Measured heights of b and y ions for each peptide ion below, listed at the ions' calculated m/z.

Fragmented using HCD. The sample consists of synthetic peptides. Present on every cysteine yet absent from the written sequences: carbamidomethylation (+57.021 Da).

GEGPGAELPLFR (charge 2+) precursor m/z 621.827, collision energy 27
175.119 11 y(1)
187.071 11 b(2)
244.093 8 b(3)
469.204 12 b(6)
500.285 100 y(9)^2
528.795 86 y(10)^2
532.324 61 y(4)
593.317 5 y(11)^2
645.408 35 y(5)
711.331 9 b(8)
774.451 53 y(6)
845.488 14 y(7)
902.509 29 y(8)
999.562 14 y(9)
1056.584 12 y(10)

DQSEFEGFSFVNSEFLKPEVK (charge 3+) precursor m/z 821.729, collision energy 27
147.113 15 y(1)
244.093 100 b(2)
246.181 19 y(2)
331.125 15 b(3)
460.167 15 b(4)
472.277 62 y(4)
600.372 20 y(5)
762.409 33 y(13)^2
835.943 28 y(14)^2
860.524 13 y(7)
864.454 74 y(15)^2
928.975 59 y(16)^2
1002.509 79 y(17)^2
1067.031 27 y(18)^2
1076.599 14 y(9)
1110.547 77 y(19)^2
1190.642 23 y(10)
1289.710 17 y(11)
1523.810 10 y(13)
1670.879 9 y(14)

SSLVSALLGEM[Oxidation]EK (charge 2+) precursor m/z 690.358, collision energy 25
147.113 3 y(1)
175.071 4 b(2)
276.155 2 y(2)
288.155 49 b(3)
387.224 26 b(4)
418.215 1 y(7)^2
423.191 9 y(3)
453.734 1 y(8)^2
474.256 6 b(5)
497.250 1 y(9)^2
545.293 10 b(6)
546.784 3 y(10)^2
552.233 12 y(4)
603.326 4 y(11)^2
609.255 100 y(5)
658.377 17 b(7)
722.339 50 y(6)
771.461 10 b(8)
828.483 3 b(9)
835.423 36 y(7)
906.460 27 y(8)
957.525 1 b(10)
993.492 95 y(9)
1092.561 22 y(10)
1104.561 1 b(11)
1205.645 2 y(11)
1233.603 1 b(12)
1292.677 1 y(12)

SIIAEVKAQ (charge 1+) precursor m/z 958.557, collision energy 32
147.076 8 y(1)
201.123 37 b(2)
218.114 15 y(2)
314.207 65 b(3)
346.208 100 y(3)
385.245 61 b(4)
445.277 38 y(4)
514.287 85 b(5)
574.320 13 y(5)
613.356 24 b(6)
645.357 12 y(6)
741.451 4 b(7)
758.441 10 y(7)
812.488 69 b(8)

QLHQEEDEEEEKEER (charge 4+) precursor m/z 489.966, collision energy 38
175.119 53 y(1)
242.150 1 b(2)
281.153 17 y(4)^2
304.162 90 y(2)
345.674 8 y(5)^2
379.209 31 b(3)
398.170 4 y(9)^3
410.196 8 y(6)^2
433.204 100 y(3)
474.717 13 y(7)^2
505.215 1 b(8)^2
507.267 1 b(4)
539.238 14 y(8)^2
561.299 73 y(4)
569.736 1 b(9)^2
572.571 4 y(13)^3
596.752 22 y(9)^2
610.266 1 y(14)^3
634.257 2 b(10)^2
636.310 2 b(5)
661.273 5 y(10)^2
690.342 56 y(5)
698.779 1 b(11)^2
725.794 2 y(11)^2
789.824 1 y(12)^2
819.384 40 y(6)
827.347 2 b(13)^2
858.353 1 y(13)^2
948.427 20 y(7)
1077.469 6 y(8)
1192.496 5 y(9)
1321.539 2 y(10)
1450.582 1 y(11)

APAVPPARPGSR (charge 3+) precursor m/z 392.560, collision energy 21
169.097 14 b(2)
175.119 1 y(1)
240.134 10 b(3)
339.203 9 b(4)
370.712 2 y(7)^2
416.225 1 y(4)
419.238 100 y(8)^2
468.772 21 y(9)^2
504.291 76 y(10)^2
552.817 16 y(11)^2

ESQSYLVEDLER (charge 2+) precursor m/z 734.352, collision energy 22
175.119 8 y(1)
217.082 2 b(2)
304.162 10 y(2)
345.140 7 b(3)
417.246 7 y(3)
432.173 11 b(4)
518.769 2 y(8)^2
532.273 24 y(4)
595.236 13 b(5)
626.314 18 y(10)^2
661.315 85 y(5)
669.830 4 y(11)^2
708.320 16 b(6)
760.384 94 y(6)
807.388 12 b(7)
873.468 100 y(7)
936.431 4 b(8)
1036.531 33 y(8)
1051.458 2 b(9)
1123.563 38 y(9)
1164.542 2 b(10)
1251.622 3 y(10)
1293.584 1 b(11)

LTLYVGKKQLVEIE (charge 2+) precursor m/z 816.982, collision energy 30
148.060 19 y(1)
215.139 100 b(2)
261.145 24 y(2)
328.223 12 b(3)
390.187 6 y(3)
452.287 1 b(8)^2
489.255 2 y(4)
491.286 17 b(4)
571.843 4 y(10)^2
572.858 4 b(10)^2
590.355 7 b(5)
602.340 1 y(5)
622.392 9 b(11)^2
647.376 1 b(6)
653.374 8 y(11)^2
686.914 16 b(12)^2
709.916 9 y(12)^2
743.456 12 b(13)^2
760.440 5 y(13)^2
775.471 1 b(7)
858.493 4 y(7)
903.566 3 b(8)
986.588 2 y(8)
1031.625 4 b(9)
1043.609 16 y(9)
1144.709 6 b(10)
1243.777 10 b(11)
1305.741 6 y(11)
1372.820 5 b(12)
1418.825 2 y(12)

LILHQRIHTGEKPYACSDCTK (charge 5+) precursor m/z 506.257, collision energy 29
147.113 25 y(1)
227.175 65 b(2)
248.160 25 y(2)
262.113 3 y(4)^2
305.629 6 y(5)^2
337.879 3 b(8)^3
381.243 5 b(6)^2
385.644 16 y(6)^2
408.191 57 y(3)
421.163 7 y(7)^2
433.582 7 b(11)^3
508.632 4 b(13)^3
523.218 46 y(4)
551.221 22 y(9)^2
562.986 7 b(14)^3
586.665 29 b(15)^3
610.250 100 y(5)
615.268 12 y(10)^2
640.009 20 b(16)^3
641.633 15 y(16)^3
669.019 6 b(17)^3
684.319 88 y(17)^3
707.362 10 b(18)^3
708.300 20 y(12)^2
730.006 59 y(18)^3
758.824 29 y(13)^2
767.700 11 y(19)^3
770.281 42 y(6)
841.318 26 y(7)
1004.381 5 y(8)
1101.434 13 y(9)

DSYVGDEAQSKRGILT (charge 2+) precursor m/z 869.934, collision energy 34
120.066 1 y(1)
203.066 14 b(2)
233.150 4 y(2)
366.130 45 b(3)
451.775 1 y(8)^2
465.198 7 b(4)
487.293 4 y(9)^2
522.219 2 b(5)
551.814 7 y(10)^2
559.356 12 y(5)
609.328 3 y(11)^2
637.246 2 b(6)
637.839 15 y(12)^2
697.321 2 b(13)^2
753.863 2 b(14)^2
766.289 1 b(7)
768.904 7 y(14)^2
774.483 23 y(7)
810.405 2 b(15)^2
812.420 6 y(15)^2
837.326 1 b(8)
902.542 18 y(8)
973.579 31 y(9)
1102.621 31 y(10)
1217.648 15 y(11)
1274.670 100 y(12)
1373.738 23 y(13)
1536.802 2 y(14)

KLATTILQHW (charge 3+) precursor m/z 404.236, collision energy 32
205.097 8 y(1)
242.186 3 b(2)
292.153 4 y(4)^2
313.223 10 b(3)
342.156 100 y(2)
414.271 8 b(4)
435.276 2 b(8)^2
470.215 10 y(3)
515.319 34 b(5)
583.299 36 y(4)
628.403 11 b(6)
696.383 5 y(5)

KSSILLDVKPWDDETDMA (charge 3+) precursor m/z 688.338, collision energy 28
216.134 1 b(2)
221.095 17 y(2)
303.166 1 b(3)
416.250 4 b(4)
437.170 1 y(4)
529.334 8 b(5)
642.419 9 b(6)
691.888 7 b(12)^2
749.401 11 b(13)^2
757.445 10 b(7)
813.922 9 b(14)^2
856.514 10 b(8)
864.446 4 b(15)^2
921.960 100 b(16)^2
984.609 5 b(9)
987.480 6 b(17)^2

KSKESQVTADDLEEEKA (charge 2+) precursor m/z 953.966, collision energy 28
216.134 12 b(2)
218.150 39 y(2)
344.229 11 b(3)
347.193 20 y(3)
473.272 14 b(4)
476.235 27 y(4)
605.278 8 y(5)
651.830 11 b(12)^2
688.362 11 b(6)
716.352 9 b(13)^2
718.362 29 y(6)
780.873 20 b(14)^2
787.431 46 b(7)
833.389 22 y(7)
845.394 40 b(15)^2
846.402 27 y(15)^2
888.479 13 b(8)
889.918 37 y(16)^2
909.442 100 b(16)^2
948.416 14 y(8)
959.516 9 b(9)
1019.453 13 y(9)
1074.543 16 b(10)
1120.500 39 y(10)
1189.570 14 b(11)
1302.654 9 b(12)
1431.696 12 b(13)

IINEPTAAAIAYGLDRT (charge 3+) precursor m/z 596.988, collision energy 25
120.066 37 y(1)
227.175 19 b(2)
276.167 8 y(2)
341.218 8 b(3)
362.685 19 y(6)^2
391.194 9 y(3)
398.203 11 y(7)^2
470.261 11 b(4)
504.278 10 y(4)
561.299 99 y(5)
561.301 99 y(11)^2
660.351 18 y(13)^2
724.362 100 y(6)
739.398 11 b(7)
795.400 67 y(7)
810.436 17 b(8)
835.449 25 b(16)^2
881.473 66 b(9)
908.484 11 y(8)
994.557 12 b(10)
1065.594 14 b(11)